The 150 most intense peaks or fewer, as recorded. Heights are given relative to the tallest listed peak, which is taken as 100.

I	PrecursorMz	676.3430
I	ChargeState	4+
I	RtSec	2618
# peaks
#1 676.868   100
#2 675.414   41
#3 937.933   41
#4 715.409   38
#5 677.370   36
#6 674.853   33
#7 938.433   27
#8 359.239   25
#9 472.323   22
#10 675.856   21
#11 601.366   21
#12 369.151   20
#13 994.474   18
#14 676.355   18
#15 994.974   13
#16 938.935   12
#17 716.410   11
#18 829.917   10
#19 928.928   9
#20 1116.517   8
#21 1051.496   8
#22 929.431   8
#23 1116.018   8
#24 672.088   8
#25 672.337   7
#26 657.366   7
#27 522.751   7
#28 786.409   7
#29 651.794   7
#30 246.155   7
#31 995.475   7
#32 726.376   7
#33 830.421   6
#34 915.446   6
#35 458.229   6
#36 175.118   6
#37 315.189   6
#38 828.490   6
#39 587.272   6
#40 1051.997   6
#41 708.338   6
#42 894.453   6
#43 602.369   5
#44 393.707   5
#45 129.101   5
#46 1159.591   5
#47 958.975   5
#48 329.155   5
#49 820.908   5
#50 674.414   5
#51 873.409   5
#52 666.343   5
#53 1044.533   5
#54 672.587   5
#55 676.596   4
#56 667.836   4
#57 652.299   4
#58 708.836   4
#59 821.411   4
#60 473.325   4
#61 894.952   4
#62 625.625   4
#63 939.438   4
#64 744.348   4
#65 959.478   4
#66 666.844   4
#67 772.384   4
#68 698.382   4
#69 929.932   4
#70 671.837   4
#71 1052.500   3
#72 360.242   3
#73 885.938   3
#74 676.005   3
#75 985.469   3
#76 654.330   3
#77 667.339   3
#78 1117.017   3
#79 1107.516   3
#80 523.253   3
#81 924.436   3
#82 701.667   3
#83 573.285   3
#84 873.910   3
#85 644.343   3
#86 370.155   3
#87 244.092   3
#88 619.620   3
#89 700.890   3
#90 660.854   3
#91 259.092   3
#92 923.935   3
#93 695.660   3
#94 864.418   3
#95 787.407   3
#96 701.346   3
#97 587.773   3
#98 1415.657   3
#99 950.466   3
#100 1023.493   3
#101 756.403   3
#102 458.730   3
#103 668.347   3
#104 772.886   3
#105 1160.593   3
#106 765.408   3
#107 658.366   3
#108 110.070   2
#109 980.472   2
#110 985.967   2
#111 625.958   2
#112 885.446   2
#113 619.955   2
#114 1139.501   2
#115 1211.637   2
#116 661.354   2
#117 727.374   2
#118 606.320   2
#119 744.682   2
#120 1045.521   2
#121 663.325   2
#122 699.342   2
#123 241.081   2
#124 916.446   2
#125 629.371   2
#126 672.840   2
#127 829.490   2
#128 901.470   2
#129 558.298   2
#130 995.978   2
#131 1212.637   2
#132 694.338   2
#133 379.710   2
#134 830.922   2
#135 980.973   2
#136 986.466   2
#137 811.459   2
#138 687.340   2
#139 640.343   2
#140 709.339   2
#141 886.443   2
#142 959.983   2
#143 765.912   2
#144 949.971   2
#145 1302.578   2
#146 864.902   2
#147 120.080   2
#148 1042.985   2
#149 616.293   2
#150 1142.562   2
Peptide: KRESGVEEEEELKDSEINEILAR (0.99)
Monoisotopic mass: 2701.3406 Da; Intensity explained: 57%; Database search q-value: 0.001; Species: Saccharomyces cerevisiae
Peak labels:
m/z 175.118: y1
m/z 246.155: y2
m/z 359.239: y3
m/z 472.323: y4
m/z 601.366: y5
m/z 715.409: y6
m/z 828.490: y7
m/z 1159.591: y10
m/z 644.343: y11^2
m/z 700.890: y12^2
m/z 765.408: y13^2
m/z 894.453: y15^2
m/z 958.975: y16^2
m/z 1023.493: y17^2
m/z 558.298: b5
m/z 657.366: b6
m/z 786.409: b7
m/z 393.707: b7^2
m/z 915.446: b8
m/z 458.229: b8^2
m/z 522.751: b9^2
m/z 587.272: b10^2
m/z 1302.578: b11
m/z 651.794: b11^2
m/z 1415.657: b12
m/z 708.338: b12^2
m/z 772.384: b13^2
m/z 873.409: b15^2
m/z 937.933: b16^2
m/z 625.625: b16^3
m/z 994.474: b17^2
m/z 663.325: b17^3
m/z 1051.496: b18^2
m/z 1116.018: b19^2
m/z 744.348: b19^3
m/z 698.382: y6-NH3
m/z 811.459: y7-NH3
m/z 1142.562: y10-NH3
m/z 756.403: y13-H2O^2
m/z 885.446: y15-H2O^2
m/z 885.938: y15-NH3^2
m/z 949.971: y16-H2O^2
m/z 950.466: y16-NH3^2
m/z 640.343: b6-NH3
m/z 864.902: b15-NH3^2
m/z 928.928: b16-H2O^2
m/z 985.469: b17-H2O^2
m/z 629.371: a6
m/z 671.837: parent-H2O^4
m/z 672.088: parent-NH3^4
m/z 241.081: internal EE-H2O
m/z 244.092: internal NE
m/z 259.092: internal EE
m/z 360.242: y3 13C
m/z 458.730: b8^2 13C
m/z 473.325: y4 13C
m/z 523.253: b9^2 13C
m/z 587.773: b10^2 13C
m/z 602.369: y5 13C
m/z 625.958: b16^3 13C
m/z 652.299: b11^2 13C
m/z 658.366: b6 13C
m/z 672.337: parent-NH3^4 13C
m/z 672.587: parent-NH3^4 13C2
m/z 672.840: parent-NH3^4 13C3
m/z 708.836: b12^2 13C
m/z 709.339: b12^2 13C2
m/z 716.410: y6 13C
m/z 744.682: b19^3 13C
m/z 765.912: y13^2 13C
m/z 772.886: b13^2 13C
m/z 787.407: b7 13C
m/z 829.490: y7 13C
m/z 873.910: b15^2 13C
m/z 886.443: y15-NH3^2 13C
m/z 894.952: y15^2 13C
m/z 916.446: b8 13C
m/z 929.431: b16-H2O^2 13C
m/z 929.932: b16-H2O^2 13C2
m/z 938.433: b16^2 13C
m/z 938.935: b16^2 13C2
m/z 939.438: b16^2 13C3
m/z 959.478: y16^2 13C
m/z 959.983: y16^2 13C2
m/z 985.967: b17-H2O^2 13C
m/z 986.466: b17-H2O^2 13C2
m/z 994.974: b17^2 13C
m/z 995.475: b17^2 13C2
m/z 995.978: b17^2 13C3
m/z 1051.997: b18^2 13C
m/z 1052.500: b18^2 13C2
m/z 1116.517: b19^2 13C
m/z 1117.017: b19^2 13C2
m/z 1160.593: y10 13C

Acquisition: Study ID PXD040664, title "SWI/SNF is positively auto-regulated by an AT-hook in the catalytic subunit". Sample species: Saccharomyces cerevisiae. The sample: material: purified SWI/SNF complex bound to nucleosomes; treatment: BS3 crosslinking; dose: 115 uM BS3; time: 2 h crosslinking. Peptides were produced with trypsin as the protease. Instrument: LTQ Orbitrap Elite (fragmentation by HCD).